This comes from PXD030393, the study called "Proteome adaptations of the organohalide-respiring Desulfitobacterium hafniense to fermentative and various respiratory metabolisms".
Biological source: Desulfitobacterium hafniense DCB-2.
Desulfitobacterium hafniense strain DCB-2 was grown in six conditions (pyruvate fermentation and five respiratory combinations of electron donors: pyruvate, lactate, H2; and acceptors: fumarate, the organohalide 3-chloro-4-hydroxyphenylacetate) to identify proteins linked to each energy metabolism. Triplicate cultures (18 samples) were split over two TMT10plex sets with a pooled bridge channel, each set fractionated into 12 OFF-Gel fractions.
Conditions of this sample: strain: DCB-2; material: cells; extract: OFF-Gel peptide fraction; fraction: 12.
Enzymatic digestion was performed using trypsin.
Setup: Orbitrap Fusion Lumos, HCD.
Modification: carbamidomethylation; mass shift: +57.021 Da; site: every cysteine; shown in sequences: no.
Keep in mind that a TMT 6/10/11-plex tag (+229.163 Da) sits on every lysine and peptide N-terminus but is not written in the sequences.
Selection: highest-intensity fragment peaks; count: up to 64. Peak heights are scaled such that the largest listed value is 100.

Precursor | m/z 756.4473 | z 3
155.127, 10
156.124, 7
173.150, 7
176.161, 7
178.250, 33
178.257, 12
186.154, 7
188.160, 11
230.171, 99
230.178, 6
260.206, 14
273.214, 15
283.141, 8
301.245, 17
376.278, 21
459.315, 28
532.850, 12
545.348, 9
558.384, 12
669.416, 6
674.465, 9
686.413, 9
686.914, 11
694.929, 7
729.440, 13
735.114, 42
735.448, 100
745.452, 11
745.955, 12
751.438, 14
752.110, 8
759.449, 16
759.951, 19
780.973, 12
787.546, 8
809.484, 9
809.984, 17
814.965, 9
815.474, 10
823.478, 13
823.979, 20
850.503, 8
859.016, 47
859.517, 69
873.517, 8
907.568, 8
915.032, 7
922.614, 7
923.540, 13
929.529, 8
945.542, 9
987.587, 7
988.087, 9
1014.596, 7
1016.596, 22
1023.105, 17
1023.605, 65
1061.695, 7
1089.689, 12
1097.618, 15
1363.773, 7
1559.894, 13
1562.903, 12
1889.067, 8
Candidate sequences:
#1 SKLYRPANEQVM[Oxidation]K	90%
PTMs: oxidation on M12
Elemental formula: C92[13C]12H174N23[15N]3O27S
Theoretical neutral mass: 2266.3076 Da
Precursor error: +5.5 ppm
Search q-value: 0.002
Protein: Large ribosomal subunit protein bL20 (rplT, B8FZK2)
Protein positions: 29-41
Organism: Desulfitobacterium hafniense
Observed mass: 2266.320 Da
Residues whose order the peaks leave open: S1-K2, Y4-N8, V11-M12
Annotation:
735.448 → parent-CH4SO³⁺ iso1
230.171 → whole tag
735.114 → parent-CH4SO³⁺
459.315 → y2-CH4SO
376.278 → y1
823.979 → b10²⁺ iso1
759.951 → b9²⁺ iso1
759.449 → b9²⁺
1097.618 → y8-CH4SO
823.478 → b10²⁺
1089.689 → b5-NH3
558.384 → y3-CH4SO
686.914 → b8-NH3²⁺ iso1
815.474 → b10-NH3²⁺ iso1
814.965 → b10-NH3²⁺
686.413 → b8-NH3²⁺
674.465 → b2
545.348 → b5-NH3²⁺
929.529 → y6-CH4SO
787.546 → b3
694.929 → b8²⁺